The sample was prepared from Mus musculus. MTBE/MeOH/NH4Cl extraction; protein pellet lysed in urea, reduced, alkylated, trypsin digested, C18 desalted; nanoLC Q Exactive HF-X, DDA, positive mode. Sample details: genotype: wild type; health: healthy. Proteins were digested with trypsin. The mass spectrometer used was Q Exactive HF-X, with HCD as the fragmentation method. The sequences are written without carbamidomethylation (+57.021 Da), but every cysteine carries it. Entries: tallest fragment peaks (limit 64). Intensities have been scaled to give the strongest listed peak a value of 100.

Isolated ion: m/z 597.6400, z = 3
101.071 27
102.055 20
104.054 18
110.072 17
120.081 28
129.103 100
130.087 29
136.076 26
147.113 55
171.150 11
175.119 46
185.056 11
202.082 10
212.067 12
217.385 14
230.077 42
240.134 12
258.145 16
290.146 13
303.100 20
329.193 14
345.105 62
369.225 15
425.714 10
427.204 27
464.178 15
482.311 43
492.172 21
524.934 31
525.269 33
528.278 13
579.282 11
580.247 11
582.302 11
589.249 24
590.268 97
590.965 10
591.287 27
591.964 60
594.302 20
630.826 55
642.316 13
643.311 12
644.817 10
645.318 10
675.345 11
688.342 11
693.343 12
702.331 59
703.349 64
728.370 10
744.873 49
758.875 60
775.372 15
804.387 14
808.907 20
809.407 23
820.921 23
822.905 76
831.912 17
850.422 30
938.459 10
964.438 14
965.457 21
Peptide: RLEEFEGEREQLQK (strong, 90%)
Chemical formula: C76H123N23O27
Calculated mass: 1789.8959 Da
Backbone bonds with an ion: 6 of 13
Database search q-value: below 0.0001
Protein match: Golgin subfamily A member 3 (Golga3, P55937)
Protein positions: 669-682
Marked peaks: 129.103 [y1-H2O]; 822.905 [b13++]; 758.875 [b12++]; 591.964 [parent-NH3+++]; 702.331 [b11++]; 147.113 [y1]; 130.087 [y1-NH3]; 120.081 [Imm-F]; 101.071 [Imm-Q]; 809.407 [y13-H2O++ isotope]; 808.907 [y13-H2O++]; 102.055 [Imm-E]; 258.145 [y2-NH3]; 804.387 [b6]; 528.278 [b4]; 675.345 [b5]